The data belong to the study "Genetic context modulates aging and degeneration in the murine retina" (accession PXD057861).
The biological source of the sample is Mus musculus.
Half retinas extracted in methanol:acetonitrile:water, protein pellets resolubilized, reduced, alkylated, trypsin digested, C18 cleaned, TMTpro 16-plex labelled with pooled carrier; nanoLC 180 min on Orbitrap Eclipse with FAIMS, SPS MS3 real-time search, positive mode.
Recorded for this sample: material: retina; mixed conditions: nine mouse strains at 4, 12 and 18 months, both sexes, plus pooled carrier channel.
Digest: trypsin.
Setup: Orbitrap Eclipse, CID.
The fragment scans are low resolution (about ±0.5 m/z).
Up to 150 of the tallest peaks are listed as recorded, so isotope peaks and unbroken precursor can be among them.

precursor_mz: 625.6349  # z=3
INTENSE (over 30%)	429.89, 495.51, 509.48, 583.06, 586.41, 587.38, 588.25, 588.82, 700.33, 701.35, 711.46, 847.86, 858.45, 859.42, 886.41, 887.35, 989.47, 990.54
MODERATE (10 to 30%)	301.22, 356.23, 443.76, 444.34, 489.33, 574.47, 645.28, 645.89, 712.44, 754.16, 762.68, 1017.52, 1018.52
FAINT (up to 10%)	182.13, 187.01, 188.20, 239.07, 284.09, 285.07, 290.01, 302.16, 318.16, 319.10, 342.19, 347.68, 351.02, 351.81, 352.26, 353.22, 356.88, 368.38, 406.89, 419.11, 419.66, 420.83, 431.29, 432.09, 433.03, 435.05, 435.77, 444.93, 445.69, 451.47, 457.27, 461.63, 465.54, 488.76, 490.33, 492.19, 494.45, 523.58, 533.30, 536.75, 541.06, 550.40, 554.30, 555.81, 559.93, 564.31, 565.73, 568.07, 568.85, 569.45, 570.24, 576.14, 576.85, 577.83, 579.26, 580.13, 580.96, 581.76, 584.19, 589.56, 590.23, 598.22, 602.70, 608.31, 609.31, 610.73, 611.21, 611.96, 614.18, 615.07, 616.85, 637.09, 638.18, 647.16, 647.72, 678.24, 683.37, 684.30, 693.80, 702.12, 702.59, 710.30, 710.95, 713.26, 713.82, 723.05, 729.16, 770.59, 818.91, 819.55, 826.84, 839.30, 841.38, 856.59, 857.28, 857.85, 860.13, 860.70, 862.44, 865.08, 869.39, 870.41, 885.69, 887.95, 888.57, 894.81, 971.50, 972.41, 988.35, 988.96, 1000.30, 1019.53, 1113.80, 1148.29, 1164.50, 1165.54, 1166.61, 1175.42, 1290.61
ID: (tmtpro)-NYEFMWNPHLGY
Certainty: 0.99
Calculated mass: 1873.8782 Da
Source protein: Creatine kinase B-type (Ckb, Q04447)
Measured neutral mass: 1873.883 Da
Marked peaks: 352.26 y3 | 353.22 y3 M+1 | 356.23 b3++ | 429.89 b4++ | 443.76 y7++ | 489.33 y4 | 490.33 y4 M+1 | 509.48 y8++ | 564.31 b2-H2O | 574.47 y9-NH3++ | 579.26 b6-H2O++ | 583.06 y9++ | 586.41 y5 | 587.38 y5 M+1 | 588.25 b6++ | 645.28 b7++ | 700.33 y6 | 701.35 y6 M+1 | 711.46 b3 | 712.44 b3 M+1 | 762.68 b9++ | 818.91 b10++ | 847.86 b11++ | 858.45 b4 | 859.42 b4 M+1 | 869.39 y7-NH3 | 886.41 y7 | 887.35 y7 M+1 | 971.50 b5-H2O | 989.47 b5 | 990.54 b5 M+1 | 1017.52 y8 | 1018.52 y8 M+1 | 1164.50 y9